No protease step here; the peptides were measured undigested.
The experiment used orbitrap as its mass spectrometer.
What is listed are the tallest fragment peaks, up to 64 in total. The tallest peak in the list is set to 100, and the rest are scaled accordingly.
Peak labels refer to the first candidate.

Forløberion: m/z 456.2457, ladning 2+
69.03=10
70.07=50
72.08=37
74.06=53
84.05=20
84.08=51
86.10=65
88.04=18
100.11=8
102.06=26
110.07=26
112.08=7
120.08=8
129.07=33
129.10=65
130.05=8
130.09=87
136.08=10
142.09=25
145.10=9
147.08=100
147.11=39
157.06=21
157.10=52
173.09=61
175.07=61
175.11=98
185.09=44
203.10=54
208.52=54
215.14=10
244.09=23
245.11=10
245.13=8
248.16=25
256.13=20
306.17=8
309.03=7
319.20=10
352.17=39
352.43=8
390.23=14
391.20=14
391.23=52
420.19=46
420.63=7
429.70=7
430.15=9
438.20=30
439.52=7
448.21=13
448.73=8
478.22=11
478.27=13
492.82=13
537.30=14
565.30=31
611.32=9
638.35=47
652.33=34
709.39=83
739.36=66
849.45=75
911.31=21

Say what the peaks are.
147.11 → y1 +K
248.16 → y2 +T
319.20 → y3 +A
390.23 → y4 +A
537.30 → y5 +F
638.35 → y6 +T
709.39 → y7 +A
203.10 → b2 +TT
129.10 → y1-H2O
130.09 → y1-NH3
185.09 → b2-H2O
256.13 → b3-H2O
74.06 → a1
175.11 → a2
391.20 → internal ATFA
84.08 → imm. K-NH3
120.08 → imm. F

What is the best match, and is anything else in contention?
TTATFAATK, probability 0.99

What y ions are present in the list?
y1, y2, y3, y4, y5, y6 and y7.

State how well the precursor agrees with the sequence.
With a calculated m/z of 456.2453, the error comes to +0.9 ppm.